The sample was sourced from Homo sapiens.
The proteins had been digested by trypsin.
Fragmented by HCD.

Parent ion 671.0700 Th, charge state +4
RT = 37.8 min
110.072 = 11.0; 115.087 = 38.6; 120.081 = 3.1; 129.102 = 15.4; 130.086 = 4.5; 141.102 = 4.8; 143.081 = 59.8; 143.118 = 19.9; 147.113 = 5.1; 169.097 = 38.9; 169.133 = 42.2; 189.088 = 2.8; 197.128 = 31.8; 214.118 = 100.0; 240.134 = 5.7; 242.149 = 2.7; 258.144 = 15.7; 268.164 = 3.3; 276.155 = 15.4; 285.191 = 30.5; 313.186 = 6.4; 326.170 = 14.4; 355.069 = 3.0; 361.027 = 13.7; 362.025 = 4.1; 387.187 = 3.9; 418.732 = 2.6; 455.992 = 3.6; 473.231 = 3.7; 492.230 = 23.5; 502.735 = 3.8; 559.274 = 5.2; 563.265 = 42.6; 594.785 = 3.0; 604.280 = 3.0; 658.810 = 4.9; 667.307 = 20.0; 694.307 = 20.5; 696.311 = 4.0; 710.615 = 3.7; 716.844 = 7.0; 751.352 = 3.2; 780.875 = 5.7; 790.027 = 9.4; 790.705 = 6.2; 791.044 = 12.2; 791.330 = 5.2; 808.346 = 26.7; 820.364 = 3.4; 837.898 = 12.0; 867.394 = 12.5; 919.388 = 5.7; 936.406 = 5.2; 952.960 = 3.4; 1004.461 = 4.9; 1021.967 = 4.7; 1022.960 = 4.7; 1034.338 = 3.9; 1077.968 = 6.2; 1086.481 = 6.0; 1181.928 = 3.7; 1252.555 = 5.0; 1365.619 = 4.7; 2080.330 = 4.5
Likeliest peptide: AAAVPVEFQEHHLSEVQNMASEEK at M+1 (very likely)
Modifications: none | Formula: C115H178N32O40S | Matched intensity: 70% | Backbone bonds with an ion: 13 of 23 | Order not fixed by the main ion series: P5-V6, F8-H11, H12-V16, S21-E22
Assigned peaks:
m/z 110.072: imm H
m/z 115.087: a2
m/z 120.081: imm F
m/z 129.102: y1-H2O
m/z 130.086: y1-NH3
m/z 143.081: b2
m/z 147.113: y1
m/z 169.133: internal VP-CO
m/z 197.128: internal VP
m/z 214.118: b3
m/z 242.149: internal AAV
m/z 258.144: y2-H2O
m/z 268.164: internal AVP
m/z 276.155: y2
m/z 285.191: a4
m/z 313.186: b4
m/z 326.170: internal PVE
m/z 387.187: y3-H2O
m/z 492.230: y4
m/z 563.265: y5
m/z 694.307: y6
m/z 751.352: y13 2+
m/z 790.027: y20 3+
m/z 791.330: y7-NH3
m/z 808.346: y7
m/z 919.388: y8-NH3
m/z 936.406: y8
m/z 1021.967: y17 2+
m/z 1077.968: y18-NH3 2+
m/z 1086.481: y18 2+